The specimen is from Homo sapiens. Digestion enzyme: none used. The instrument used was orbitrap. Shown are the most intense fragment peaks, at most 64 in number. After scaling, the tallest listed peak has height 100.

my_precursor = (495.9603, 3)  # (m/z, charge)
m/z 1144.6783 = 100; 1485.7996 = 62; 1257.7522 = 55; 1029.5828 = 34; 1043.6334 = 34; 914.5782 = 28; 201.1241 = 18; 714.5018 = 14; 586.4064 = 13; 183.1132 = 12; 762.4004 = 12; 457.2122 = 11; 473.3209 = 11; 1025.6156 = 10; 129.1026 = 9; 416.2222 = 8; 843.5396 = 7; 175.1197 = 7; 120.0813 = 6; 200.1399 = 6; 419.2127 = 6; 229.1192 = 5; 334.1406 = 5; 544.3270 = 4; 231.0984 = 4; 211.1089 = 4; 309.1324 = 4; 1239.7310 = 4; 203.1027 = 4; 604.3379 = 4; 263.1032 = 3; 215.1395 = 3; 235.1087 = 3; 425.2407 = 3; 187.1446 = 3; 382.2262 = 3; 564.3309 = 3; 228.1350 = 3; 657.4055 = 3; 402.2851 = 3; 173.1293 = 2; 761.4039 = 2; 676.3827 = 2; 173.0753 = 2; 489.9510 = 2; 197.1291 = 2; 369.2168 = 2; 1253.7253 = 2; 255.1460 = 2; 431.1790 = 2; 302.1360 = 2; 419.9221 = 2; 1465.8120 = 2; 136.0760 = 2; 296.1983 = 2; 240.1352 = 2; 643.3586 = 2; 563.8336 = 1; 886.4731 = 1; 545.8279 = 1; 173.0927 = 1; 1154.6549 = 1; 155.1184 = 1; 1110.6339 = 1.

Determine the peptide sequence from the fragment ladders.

The precursor appears at m/z 495.9603 with charge 3+; its neutral mass is 1484.859 Da.

y ions, from the C-terminus, starting at water plus a proton (19.018):
y1 175.1197: +156.1019 = R
y3 402.2851: +227.1654 = a gap (could be K + V, in either order)
y4 473.3209: +71.0358 = A
y5 586.4064: +113.0855 = L/I
y6 714.5018: +128.0954 = K
y7 843.5396: +129.0378 = E
y8 914.5782: +71.0386 = A
y9 1043.6334: +129.0552 = E
y10 1144.6783: +101.0449 = T
y11 1257.7522: +113.0739 = L/I
Beyond the last y ion, up to the whole peptide (MH+): 228.11 = a gap (could be D + L/I, or E + V, in either order)

Combined: <gap 228.11>LTEAEKLA<gap 227.1654>R. These steps give only the mass of each gap. I and L are not distinguished.

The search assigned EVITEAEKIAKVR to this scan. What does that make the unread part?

The gap of 228.11 is EV, calculated 228.111.
The gap of 227.1654 is KV, calculated 227.163.
Whole peptide: calculated 1484.856 Da, measured 1484.859.

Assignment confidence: near certain, 99%
Peak identities: 175.1197: y1, 402.2851: y3, 473.3209: y4, 586.4064: y5, 714.5018: y6, 843.5396: y7, 914.5782: y8, 1043.6334: y9, 1144.6783: y10, 382.2262: y10^3, 1257.7522: y11, 419.9221: y11^3, 229.1192: b2, 1025.6156: y9-H2O, 563.8336: y10-H2O^2, 564.3309: y10-NH3^2, 1239.7310: y11-H2O, 211.1089: b2-H2O, 425.2407: b4-H2O, 201.1241: a2, 489.9510: precursor-H2O^3, 187.1446: IT-CO internal, 197.1291: IT-H2O internal, 200.1399: AK internal, 203.1027: TE-CO internal, 215.1395: IT internal, 231.0984: TE internal, 302.1360: TEA internal, 431.1790: TEAE internal